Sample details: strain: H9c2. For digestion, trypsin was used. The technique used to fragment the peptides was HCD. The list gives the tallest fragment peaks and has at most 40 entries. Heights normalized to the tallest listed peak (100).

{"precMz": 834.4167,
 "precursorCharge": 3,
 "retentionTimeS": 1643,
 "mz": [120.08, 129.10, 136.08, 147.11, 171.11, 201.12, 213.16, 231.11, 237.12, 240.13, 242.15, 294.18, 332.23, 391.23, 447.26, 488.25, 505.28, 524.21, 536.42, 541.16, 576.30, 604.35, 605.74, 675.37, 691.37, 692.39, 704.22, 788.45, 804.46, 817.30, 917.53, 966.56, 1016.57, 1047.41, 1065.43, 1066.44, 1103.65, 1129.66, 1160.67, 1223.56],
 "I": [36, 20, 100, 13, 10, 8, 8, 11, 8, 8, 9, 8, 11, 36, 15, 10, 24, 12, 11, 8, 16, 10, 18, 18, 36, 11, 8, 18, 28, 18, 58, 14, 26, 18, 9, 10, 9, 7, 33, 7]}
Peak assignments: 147.11 -> y1+ +K, 294.18 -> y2+ +F, 391.23 -> y3+ +P, 505.28 -> y4+ +N, 604.35 -> y5+ +V, 691.37 -> y6+ +S, 804.46 -> y7+ +I, 1103.65 -> y10+ +SVL, 1160.67 -> y11+ +G, 541.16 -> b4+, 704.22 -> b5+ +Y, 1065.43 -> b8+ +IFT, 129.10 -> y1-H2O+, 488.25 -> y4-NH3+, 1047.41 -> b8-H2O+, 171.11 -> internal-IG, 201.12 -> internal-IS, 213.16 -> internal-VL, 120.08 -> immonium F, 136.08 -> immonium Y, 1066.44 -> b8+ isotope
Proposed peptide: YM[Oxidation]DDYIFTYIGSVLISVNPFK
Assignment confidence: 99%
Formula: C119H173N23O34S; Calculated mass: 2500.2236 Da; Observed mass: 2500.228 Da; Order taken from the database: Y1-D4, I6-T8, Y9-I10, S12-L14